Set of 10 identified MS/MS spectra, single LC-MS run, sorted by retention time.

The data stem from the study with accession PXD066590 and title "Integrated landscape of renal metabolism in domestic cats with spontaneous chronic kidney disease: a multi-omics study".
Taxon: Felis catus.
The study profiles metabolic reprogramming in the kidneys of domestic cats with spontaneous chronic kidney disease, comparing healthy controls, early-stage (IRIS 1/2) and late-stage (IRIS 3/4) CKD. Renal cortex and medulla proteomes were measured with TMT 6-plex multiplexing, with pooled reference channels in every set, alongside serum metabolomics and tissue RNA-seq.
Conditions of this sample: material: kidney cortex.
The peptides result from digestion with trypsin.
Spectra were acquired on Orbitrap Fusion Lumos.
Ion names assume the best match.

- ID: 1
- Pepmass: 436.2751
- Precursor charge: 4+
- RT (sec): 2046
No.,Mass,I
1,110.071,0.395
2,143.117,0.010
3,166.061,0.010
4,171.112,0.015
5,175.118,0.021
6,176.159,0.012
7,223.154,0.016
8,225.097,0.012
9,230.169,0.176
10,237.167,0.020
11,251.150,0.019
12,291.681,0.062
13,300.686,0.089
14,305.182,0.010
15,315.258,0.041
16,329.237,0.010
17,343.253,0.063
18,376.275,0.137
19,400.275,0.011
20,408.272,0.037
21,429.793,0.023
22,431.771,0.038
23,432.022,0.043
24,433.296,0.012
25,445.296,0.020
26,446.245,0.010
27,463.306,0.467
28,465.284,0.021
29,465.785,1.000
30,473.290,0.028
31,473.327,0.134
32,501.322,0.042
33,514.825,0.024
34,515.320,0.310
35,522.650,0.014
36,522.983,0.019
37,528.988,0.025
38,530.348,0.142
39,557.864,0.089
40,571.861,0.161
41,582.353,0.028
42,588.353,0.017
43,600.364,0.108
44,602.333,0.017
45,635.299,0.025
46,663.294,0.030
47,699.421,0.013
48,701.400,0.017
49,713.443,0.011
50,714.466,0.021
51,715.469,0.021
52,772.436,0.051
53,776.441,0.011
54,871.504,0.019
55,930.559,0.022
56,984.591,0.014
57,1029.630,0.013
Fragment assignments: y1 (376.275); y2 (463.306); y3 (600.364); y3++ (300.686); y4 (713.443); b1 (329.237); b3++ (408.272); b4 (930.559); b4++ (465.785); b5 (1029.630); b5++ (515.320); b6++ (571.861); y2-H2O (445.296); y2-H2O++ (223.154); y3-H2O (582.353); y3-H2O++ (291.681); precursor-H2O++++ (431.771); internal HS (225.097); internal LH (251.150); internal K(+229.16)ED (602.333); internal K(+229.16)EDV (701.400); Imm-H (110.071); cleaved tag (230.169); precursor-H2O++++ 13C (432.022)
Candidates, best first: {"(+229.16)-VK(+229.16)EDVLHSK(+229.16)": "very high, 99%"}
Theoretical neutral mass: 1741.0707 Da; Explained intensity: 76%; Source protein: LDL receptor related protein associated protein 1 (LRPAP1, A0ABI7ZB08); Taxon: Felis catus; Order not shown by the fragments: K2-E3

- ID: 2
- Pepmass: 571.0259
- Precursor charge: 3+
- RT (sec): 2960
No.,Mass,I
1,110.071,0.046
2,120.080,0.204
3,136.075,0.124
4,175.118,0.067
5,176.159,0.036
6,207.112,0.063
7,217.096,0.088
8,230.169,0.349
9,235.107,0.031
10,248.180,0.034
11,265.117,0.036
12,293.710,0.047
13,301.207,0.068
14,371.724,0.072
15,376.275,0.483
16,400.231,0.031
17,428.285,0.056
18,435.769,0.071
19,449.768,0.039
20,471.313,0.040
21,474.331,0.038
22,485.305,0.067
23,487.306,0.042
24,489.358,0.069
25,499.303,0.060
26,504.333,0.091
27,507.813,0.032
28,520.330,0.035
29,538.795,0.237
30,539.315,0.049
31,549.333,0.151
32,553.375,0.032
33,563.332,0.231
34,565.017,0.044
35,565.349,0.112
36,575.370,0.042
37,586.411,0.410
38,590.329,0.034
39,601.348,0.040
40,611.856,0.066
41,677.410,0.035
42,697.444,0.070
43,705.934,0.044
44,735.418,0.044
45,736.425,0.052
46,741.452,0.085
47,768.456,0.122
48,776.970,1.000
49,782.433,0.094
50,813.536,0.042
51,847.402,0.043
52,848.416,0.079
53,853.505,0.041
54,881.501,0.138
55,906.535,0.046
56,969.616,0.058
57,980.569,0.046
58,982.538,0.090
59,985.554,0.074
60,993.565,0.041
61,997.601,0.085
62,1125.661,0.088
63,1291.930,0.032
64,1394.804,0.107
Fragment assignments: y1 (376.275); y2 (489.358); y3 (586.411); y3++ (293.710); y5 (813.536); y11++ (705.934); b1 (301.207); b3 (471.313); b5++ (371.724); b6++ (400.231); b7++ (449.768); b8 (997.601); b8++ (499.303); b9 (1125.661); b9++ (563.332); b10++ (611.856); y4-NH3 (697.444); b6-NH3 (782.433); b7-NH3 (881.501); b8-NH3 (980.569); precursor-H2O+++ (565.017); precursor-NH3+++ (565.349); cleaved tag (230.169)
Candidates, best first: {"(+229.16)-AGIRDGVVQPLK(+229.16)": "very high, 99%"}
Theoretical neutral mass: 1710.0558 Da; Explained intensity: 42%; Source protein: Fatty acid synthase (FASN, A0ABI7YDG3); Taxon: Felis catus; Order not shown by the fragments: G2-I3, R4-D5

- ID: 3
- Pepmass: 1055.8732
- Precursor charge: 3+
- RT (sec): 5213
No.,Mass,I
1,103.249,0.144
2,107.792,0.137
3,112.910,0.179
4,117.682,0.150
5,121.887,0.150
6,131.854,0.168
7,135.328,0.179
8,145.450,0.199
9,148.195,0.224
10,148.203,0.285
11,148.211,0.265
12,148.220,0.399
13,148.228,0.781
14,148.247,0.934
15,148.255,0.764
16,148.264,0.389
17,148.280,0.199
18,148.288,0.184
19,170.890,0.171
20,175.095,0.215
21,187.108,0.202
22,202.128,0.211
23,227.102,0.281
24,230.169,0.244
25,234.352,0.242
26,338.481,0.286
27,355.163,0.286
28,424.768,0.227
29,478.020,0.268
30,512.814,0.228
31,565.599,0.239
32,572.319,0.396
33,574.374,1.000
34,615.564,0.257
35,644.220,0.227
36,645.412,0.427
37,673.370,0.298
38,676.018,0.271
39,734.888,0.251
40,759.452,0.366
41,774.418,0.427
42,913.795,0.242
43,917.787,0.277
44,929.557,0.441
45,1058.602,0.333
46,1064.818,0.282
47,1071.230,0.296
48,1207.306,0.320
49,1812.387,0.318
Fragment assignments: y3 (574.374); y4 (645.412); y5 (759.452); y7 (929.557); y8 (1058.602); b3 (572.319); b4 (673.370); b5 (774.418); internal PEQ (355.163); cleaved tag (230.169)
Candidates, best first: {"(+229.16)-NVETTPANNEGGPEQGPSVEGLNAPTK(+229.16)": "high, 90%"}
Theoretical neutral mass: 3164.5991 Da; Explained intensity: 28%; Source protein: ADP-ribosylation factor GTPase-activating protein 3 (ARFGAP3, A0ABI7Y6S8); Taxon: Felis catus; Order not shown by the fragments: N1-E3, P6-V19, G21-L22, P25-K27

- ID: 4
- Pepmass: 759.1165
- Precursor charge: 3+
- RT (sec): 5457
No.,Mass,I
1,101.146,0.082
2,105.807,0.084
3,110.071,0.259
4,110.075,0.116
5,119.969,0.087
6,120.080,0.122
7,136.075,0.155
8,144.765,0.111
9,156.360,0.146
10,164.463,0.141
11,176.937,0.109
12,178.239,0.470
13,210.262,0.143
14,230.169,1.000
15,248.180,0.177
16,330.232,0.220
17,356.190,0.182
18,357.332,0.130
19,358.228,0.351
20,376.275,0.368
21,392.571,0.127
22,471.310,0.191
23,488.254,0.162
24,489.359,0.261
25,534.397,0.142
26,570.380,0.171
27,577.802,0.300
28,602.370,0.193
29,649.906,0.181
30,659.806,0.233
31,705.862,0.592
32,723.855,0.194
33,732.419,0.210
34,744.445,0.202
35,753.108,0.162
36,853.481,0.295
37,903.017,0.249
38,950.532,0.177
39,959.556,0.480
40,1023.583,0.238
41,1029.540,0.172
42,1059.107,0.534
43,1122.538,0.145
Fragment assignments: y1 (376.275); y2 (489.359); y8++ (732.419); y10++ (853.481); y11++ (903.017); y12++ (959.556); b1 (358.228); b2 (471.310); b3 (570.380); b7++ (649.906); b12++ (950.532); a1 (330.232); precursor-H2O+++ (753.108); cleaved tag (230.169)
Candidates, best first: {"(+229.16)-QIVLEK(+229.16)EETEELK(+229.16)": "very high, 99%"}
Theoretical neutral mass: 2274.3291 Da; Explained intensity: 43%; Source protein: Ku domain-containing protein (XRCC6, A0ABI7ZAQ7); Taxon: Felis catus; Order not shown by the fragments: L4-E5, K6-E7, E8-E11

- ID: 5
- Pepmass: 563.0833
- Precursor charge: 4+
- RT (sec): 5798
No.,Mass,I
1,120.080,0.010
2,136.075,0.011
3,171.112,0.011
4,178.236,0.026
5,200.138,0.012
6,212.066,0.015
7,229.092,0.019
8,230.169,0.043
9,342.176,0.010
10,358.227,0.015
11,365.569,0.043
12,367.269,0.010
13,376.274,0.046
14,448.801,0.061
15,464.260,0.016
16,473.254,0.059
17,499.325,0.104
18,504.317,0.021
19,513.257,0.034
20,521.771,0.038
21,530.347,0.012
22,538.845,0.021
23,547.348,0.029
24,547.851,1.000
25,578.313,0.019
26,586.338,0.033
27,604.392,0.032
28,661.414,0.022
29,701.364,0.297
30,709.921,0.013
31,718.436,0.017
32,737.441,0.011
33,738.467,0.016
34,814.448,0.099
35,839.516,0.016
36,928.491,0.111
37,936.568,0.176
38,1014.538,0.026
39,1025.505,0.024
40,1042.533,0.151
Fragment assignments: y1 (376.274); y2++ (367.269); y3++ (448.801); y4++ (499.325); y5++ (547.851); y5+++ (365.569); y6++ (604.392); y7++ (661.414); y8++ (718.436); b1 (358.227); b2 (473.254); b3 (586.338); b4 (701.364); b5 (814.448); b6 (928.491); b7 (1042.533); y5-H2O++ (538.845); y8-NH3++ (709.921); b7-NH3 (1025.505); a7 (1014.538); internal NN (229.092); internal INN (342.176); Imm-Y (136.075); cleaved tag (230.169)
Candidates, best first: {"(+229.16)-QDLDINNIPTYK(+229.16)K(+229.16)": "very high, 99%"}
Theoretical neutral mass: 2248.3036 Da; Explained intensity: 83%; Source protein: Calbindin (CALB1, A0ABI7YP69); Taxon: Felis catus; Order not shown by the fragments: none

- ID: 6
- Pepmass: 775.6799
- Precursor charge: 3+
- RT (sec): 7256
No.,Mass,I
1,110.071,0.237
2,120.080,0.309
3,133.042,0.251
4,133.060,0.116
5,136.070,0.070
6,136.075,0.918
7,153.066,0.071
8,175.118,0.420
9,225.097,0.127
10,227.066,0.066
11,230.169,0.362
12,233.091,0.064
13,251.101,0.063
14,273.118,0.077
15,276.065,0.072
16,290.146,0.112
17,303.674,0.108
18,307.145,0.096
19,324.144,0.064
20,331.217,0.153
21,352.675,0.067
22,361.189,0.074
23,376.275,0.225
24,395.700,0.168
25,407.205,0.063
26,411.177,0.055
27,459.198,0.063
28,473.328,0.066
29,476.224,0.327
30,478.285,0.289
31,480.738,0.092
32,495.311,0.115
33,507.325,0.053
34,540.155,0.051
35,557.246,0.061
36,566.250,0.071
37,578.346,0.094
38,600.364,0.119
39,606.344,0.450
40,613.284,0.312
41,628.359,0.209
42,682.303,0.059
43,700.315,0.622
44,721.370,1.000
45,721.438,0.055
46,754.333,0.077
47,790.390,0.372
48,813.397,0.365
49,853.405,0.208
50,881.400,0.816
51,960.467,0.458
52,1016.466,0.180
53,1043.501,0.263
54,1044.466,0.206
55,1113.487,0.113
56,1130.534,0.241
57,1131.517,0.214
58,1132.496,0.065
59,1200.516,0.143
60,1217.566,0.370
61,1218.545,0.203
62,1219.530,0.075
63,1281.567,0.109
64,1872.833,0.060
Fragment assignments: y1 (175.118); y2 (290.146); y3 (476.224); y4 (613.284); y4++ (307.145); y5 (700.315); y6 (813.397); y6++ (407.205); y7 (960.467); y7++ (480.738); y10 (1281.567); b1 (331.217); b2 (478.285); b3 (606.344); b4 (721.370); b5 (881.400); b6 (1044.466); y2-NH3 (273.118); y3-NH3 (459.198); y5-H2O (682.303); y8-CH4SO (1043.501); y9-CH4SO (1130.534); y10-CH4SO (1217.566); b7-H2O (1113.487); b8-H2O (1200.516); a3 (578.346); a5 (853.405); a6 (1016.466); internal SH (225.097); internal YS-H2O (233.091); internal YS (251.101); internal DC(+57.02) (276.065); internal HW (324.144); internal SHW (411.177); Imm-H (110.071); Imm-F (120.080); Imm-C(cam) (133.042); Imm-Y (136.075); cleaved tag (230.169)
Candidates, best first: {"(+229.16)-TFQDC(+57.02)YSSM(+15.99)FLSHWDR": "very high, 99%"}
Theoretical neutral mass: 2324.0193 Da; Explained intensity: 78%; Source protein: Enoyl-CoA hydratase, mitochondrial (A0ABI7X9J1); Taxon: Felis catus; Order not shown by the fragments: S7-M9

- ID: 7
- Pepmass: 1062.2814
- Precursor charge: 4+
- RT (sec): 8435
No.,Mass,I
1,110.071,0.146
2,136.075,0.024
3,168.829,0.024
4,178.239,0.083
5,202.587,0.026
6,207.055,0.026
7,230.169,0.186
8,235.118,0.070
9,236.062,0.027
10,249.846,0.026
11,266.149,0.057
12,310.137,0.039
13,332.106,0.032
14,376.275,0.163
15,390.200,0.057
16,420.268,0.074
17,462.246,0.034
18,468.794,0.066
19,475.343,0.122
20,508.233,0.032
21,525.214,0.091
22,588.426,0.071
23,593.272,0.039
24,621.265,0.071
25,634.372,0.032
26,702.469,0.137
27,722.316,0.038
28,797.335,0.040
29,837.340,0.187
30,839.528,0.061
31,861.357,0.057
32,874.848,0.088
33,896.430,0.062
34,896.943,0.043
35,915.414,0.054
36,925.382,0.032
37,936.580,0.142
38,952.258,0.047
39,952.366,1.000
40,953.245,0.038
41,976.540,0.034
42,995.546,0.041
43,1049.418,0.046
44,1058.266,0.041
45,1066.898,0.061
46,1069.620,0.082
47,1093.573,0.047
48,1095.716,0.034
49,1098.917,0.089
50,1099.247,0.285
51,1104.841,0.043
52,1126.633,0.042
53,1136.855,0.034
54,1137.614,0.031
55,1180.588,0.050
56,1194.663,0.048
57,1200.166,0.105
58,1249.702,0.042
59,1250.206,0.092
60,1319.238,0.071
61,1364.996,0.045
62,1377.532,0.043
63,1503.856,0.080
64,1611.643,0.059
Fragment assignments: y1 (376.275); y2 (475.343); y3 (588.426); y4 (702.469); y5 (839.528); y5++ (420.268); y6 (936.580); y6++ (468.794); y8 (1194.663); y11 (1503.856); y15++ (1126.633); y16++ (1200.166); y17++ (1249.702); y24+++ (1098.917); b1 (390.200); b3 (621.265); b4 (722.316); b5 (837.340); b6 (952.366); b7 (1049.418); b10 (1377.532); b12 (1611.643); b13++ (874.848); a3 (593.272); internal PH (235.118); internal PPA (266.149); internal DPP (310.137); internal TDD (332.106); internal PHNL (462.246); internal EFK(+229.16) (634.372); Imm-H (110.071); Imm-Y (136.075); cleaved tag (230.169); y24+++ 13C (1099.247); y17++ 13C (1250.206)
Candidates, best first: {"(+229.16)-C(+57.02)C(+57.02)ATDDPPAC(+57.02)YAHVFDEFK(+229.16)PLVEEPHNLVK(+229.16)": "very high, 99%"}
Theoretical neutral mass: 4245.0942 Da; Explained intensity: 75%; Source protein: Albumin (ALB, P49064); Taxon: Felis catus; Order not shown by the fragments: C2-A3, P8-C10, Y11-A12, D16-K19, P20-V22

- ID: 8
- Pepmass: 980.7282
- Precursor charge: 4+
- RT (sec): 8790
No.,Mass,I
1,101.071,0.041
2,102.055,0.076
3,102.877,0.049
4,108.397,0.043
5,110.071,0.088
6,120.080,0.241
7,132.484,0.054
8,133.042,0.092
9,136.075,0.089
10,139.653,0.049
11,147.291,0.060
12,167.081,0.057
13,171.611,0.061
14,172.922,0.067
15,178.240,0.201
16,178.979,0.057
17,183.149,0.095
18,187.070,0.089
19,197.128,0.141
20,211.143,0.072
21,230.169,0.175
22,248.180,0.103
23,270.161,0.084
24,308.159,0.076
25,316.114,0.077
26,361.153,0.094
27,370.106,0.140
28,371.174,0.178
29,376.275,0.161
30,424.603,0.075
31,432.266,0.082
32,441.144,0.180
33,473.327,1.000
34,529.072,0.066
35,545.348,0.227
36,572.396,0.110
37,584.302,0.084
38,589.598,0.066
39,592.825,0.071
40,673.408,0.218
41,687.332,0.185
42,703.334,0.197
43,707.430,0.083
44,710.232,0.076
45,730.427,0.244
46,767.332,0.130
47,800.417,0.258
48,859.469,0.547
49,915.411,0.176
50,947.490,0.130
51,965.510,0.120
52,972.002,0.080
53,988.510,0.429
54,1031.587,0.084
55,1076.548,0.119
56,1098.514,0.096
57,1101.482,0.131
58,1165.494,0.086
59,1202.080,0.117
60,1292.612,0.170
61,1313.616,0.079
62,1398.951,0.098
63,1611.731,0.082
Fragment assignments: y7 (767.332); y10 (1165.494); b2 (432.266); b3 (545.348); b4 (673.408); b5 (730.427); b6 (859.469); b7 (988.510); y7-CH4SO (703.334); y9-CH4SO (915.411); internal GEE (316.114); internal C(+57.02)IS (361.153); internal PIC(+57.02) (371.174); Imm-Q (101.071); Imm-E (102.055); Imm-H (110.071); Imm-F (120.080); Imm-C(cam) (133.042); cleaved tag (230.169)
Candidates, best first: {"(+229.16)-TTIQGEEITAPIC(+57.02)ISPTGFHC(+57.02)LVWPDGEM(+15.99)STAR": "high, 90%"}
Theoretical neutral mass: 3918.8793 Da; Explained intensity: 39%; Source protein: FMN hydroxy acid dehydrogenase domain-containing protein (HAO2, A0ABI8A0E3); Taxon: Felis catus; Order not shown by the fragments: T1-T2, I8-V23, W24-D26, G27-R33

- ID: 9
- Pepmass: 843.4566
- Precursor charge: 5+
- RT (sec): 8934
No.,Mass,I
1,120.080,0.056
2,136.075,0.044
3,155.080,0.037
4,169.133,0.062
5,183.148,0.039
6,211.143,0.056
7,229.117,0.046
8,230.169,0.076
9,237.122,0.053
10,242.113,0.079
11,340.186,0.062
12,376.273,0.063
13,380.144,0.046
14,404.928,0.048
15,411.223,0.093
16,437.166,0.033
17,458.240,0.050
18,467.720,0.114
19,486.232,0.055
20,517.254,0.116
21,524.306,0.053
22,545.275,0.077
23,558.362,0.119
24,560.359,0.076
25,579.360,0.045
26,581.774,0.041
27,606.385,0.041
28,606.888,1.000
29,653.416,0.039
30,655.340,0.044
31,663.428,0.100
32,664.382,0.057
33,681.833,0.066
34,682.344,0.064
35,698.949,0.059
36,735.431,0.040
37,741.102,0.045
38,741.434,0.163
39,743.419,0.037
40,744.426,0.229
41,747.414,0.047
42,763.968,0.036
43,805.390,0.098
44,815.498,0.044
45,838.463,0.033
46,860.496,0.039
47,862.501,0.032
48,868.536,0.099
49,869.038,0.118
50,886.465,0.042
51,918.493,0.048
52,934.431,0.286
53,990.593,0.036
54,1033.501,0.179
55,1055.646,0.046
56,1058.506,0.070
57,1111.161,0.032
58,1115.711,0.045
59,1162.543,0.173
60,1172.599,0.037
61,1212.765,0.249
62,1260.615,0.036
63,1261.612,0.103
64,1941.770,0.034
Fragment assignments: y1 (376.273); y3 (560.359); y6 (1115.711); y6++ (558.362); y7 (1212.765); y7++ (606.888); y7+++ (404.928); y8++ (663.428); y9++ (698.949); y12++ (868.536); y12+++ (579.360); y14++ (990.593); y17+++ (741.102); b3 (545.275); b5 (805.390); b6 (934.431); b7 (1033.501); b8 (1162.543); b9 (1261.612); internal GP (155.080); internal PL-CO (183.148); internal PL (211.143); internal EV (229.117); internal PGS (242.113); internal PLE (340.186); internal TYD (380.144); internal PLEA (411.223); internal TYDG (437.166); internal PGSPF (486.232); internal PLEAL (524.306); internal PPTK(+229.16) (653.416); internal PFPLEA (655.340); Imm-F (120.080); Imm-Y (136.075); cleaved tag (230.169); y12++ 13C (869.038)
Candidates, best first: {"(+229.16)-EEGPYEVEVTYDGVPVPGSPFPLEALPPTK(+229.16)PSK(+229.16)": "high, 90%"}
Theoretical neutral mass: 4212.2491 Da; Explained intensity: 69%; Source protein: Calponin-homology (CH) domain-containing protein (FLNA, A0ABI7VSR4); Taxon: Felis catus; Order not shown by the fragments: E1-G3, P4-Y5, T10-V16, P17-S19, P20-F21, P22-E24, P28-K30, P31-S32

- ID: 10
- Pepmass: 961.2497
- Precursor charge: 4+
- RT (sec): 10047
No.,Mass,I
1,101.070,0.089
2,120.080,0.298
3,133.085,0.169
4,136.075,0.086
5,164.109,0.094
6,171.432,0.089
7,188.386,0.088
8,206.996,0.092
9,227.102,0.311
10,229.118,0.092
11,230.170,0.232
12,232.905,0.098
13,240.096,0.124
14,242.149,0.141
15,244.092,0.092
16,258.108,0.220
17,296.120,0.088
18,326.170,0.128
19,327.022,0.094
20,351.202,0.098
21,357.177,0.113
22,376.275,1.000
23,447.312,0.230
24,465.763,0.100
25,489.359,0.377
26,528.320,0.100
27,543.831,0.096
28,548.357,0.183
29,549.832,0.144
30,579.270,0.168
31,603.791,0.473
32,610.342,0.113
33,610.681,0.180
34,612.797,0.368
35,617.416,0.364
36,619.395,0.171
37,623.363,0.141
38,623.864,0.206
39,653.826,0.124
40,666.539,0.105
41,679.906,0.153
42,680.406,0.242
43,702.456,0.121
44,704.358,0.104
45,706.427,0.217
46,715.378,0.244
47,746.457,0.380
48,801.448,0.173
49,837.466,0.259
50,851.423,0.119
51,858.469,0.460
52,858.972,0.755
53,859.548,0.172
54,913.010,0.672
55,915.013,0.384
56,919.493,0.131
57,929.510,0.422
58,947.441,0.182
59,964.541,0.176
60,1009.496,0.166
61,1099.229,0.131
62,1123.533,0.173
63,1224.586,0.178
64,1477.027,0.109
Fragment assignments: y1 (376.275); y2 (489.359); y3 (617.416); y4 (746.457); y5 (859.548); b4 (704.358); b5 (851.423); b7 (1009.496); b8 (1123.533); b9 (1224.586); internal VEQ (357.177); Imm-Q (101.070); Imm-F (120.080); cleaved tag (230.170)
Candidates, best first: {"(+229.16)-INSC(+57.02)FSANTVEQIIENLQQDGSSFALEQLK(+229.16)": "high, 90%", "(+229.16)-K(+229.16)DPEGLFLQDNIVAEFSVDENGQMSATAK(+229.16) via the M+1 peak": "very low, 5%"}
Different peptides fit this precursor.
Theoretical neutral mass: 3840.9610 Da; Explained intensity: 28%; Source protein: 3-hydroxyisobutyryl-CoA hydrolase (HIBCH, A0ABI7ZCK7); Taxon: Felis catus; Order not shown by the fragments: I1-C4, S6-A7, V10-A25